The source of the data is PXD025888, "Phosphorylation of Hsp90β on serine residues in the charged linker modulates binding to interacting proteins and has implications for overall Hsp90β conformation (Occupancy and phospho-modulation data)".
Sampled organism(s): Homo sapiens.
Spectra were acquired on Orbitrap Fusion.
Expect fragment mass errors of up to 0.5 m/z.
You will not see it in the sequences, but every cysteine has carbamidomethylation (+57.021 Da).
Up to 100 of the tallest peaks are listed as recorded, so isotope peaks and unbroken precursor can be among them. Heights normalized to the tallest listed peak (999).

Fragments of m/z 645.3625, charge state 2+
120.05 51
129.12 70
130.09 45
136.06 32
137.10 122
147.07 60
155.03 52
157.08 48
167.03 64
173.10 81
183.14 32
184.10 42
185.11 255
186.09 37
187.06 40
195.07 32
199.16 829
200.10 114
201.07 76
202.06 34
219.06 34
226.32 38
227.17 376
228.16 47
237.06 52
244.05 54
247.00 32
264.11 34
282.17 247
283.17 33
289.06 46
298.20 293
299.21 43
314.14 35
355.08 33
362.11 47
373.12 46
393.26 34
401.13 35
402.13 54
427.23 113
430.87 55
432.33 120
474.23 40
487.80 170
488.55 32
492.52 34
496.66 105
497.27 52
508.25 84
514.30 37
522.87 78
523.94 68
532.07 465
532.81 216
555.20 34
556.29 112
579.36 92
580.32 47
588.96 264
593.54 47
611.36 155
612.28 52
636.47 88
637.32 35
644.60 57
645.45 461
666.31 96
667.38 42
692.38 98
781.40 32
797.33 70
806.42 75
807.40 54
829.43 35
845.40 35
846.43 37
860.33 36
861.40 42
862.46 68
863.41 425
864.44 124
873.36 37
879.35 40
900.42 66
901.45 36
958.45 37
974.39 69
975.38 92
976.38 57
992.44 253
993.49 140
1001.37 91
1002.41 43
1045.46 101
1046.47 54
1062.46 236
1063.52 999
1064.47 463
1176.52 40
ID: LIAEGNK[+8.0142]EELR[+10.0083] - secure, 99%
PTMs: a heavy SILAC label on K7 and a heavy SILAC label on R11 | Elemental formula: C42[13C]12H94N10[15N]6O19 | Calculated monoisotopic mass: 1288.7106 Da | From protein: Phosphopentomutase (PGM2, Q96G03) | Species: Homo sapiens | Stretches of unproven order: E8-L10
Annotation:
y(1)+ 185.11
a(2)+ 199.16
b(2)+ 227.17
y(2)+ or b(3)+ 298.20
y(3)+ or b(4)+ 427.23
y(7)++ or b(8)++ 432.33
y(8)-H2O++ or b(9)-H2O++ 487.80
y(8)++ or b(9)++ 496.66
y(9)++ 532.07
y(4)+ 556.29
y(10)++ 588.96
precursor-H2O++ 636.47
y(5)+ 692.38
y(6)+ 806.42
y(7)+ 863.41
y(7)+ 13C 864.44
b(9)-NH3+ or y(8)-NH3+ 975.38
y(8)+ 992.44
y(8)+ 13C 993.49
y(9)-H2O+ 1045.46
y(9)+ 1063.52
y(9)+ 13C 1064.47
y(10)+ 1176.52